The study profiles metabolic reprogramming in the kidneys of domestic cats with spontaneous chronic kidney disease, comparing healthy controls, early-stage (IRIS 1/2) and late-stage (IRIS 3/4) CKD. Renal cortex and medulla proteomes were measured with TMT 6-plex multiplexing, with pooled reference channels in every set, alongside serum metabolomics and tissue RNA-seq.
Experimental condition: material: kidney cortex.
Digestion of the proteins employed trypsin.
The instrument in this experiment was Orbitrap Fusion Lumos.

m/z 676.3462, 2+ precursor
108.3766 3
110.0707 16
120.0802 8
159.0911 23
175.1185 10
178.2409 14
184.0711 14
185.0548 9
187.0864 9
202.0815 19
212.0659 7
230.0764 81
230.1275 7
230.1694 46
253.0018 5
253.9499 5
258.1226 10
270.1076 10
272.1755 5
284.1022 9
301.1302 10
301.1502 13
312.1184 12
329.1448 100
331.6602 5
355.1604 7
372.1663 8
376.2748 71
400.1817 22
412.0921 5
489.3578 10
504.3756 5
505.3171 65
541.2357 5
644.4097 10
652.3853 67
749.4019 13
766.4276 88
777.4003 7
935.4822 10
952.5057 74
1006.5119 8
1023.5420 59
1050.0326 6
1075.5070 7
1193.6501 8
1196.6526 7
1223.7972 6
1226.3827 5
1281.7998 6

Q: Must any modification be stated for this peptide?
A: Yep: a TMT 6/10/11-plex tag on K9.

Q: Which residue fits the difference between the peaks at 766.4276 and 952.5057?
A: Spacing 186.0781 -> tryptophan (W), residue mass 186.0793.

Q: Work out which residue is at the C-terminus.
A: Lysine, i.e. K.

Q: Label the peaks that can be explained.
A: y1 (376.2748), y2 (505.3171), y3 (652.3853), y4 (766.4276), y5 (952.5057), y6 (1023.5420), b2 (230.0764), b3 (329.1448), b4 (400.1817), y4-NH3 (749.4019), y5-NH3 (935.4822), y6-NH3 (1006.5119), b2-H2O (212.0659), b3-NH3 (312.1184), a2 (202.0815), a3 (301.1502), int AW-CO (230.1275), int AW (258.1226), int WN (301.1302), int AWN (372.1663), imm. F (120.0802), imm. W (159.0911), whole tag (230.1694)

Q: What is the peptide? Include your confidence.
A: NDVAWNFEK(+229.16)
Confidence: 0.99

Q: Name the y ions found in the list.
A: y1, y2, y3, y4, y5 and y6.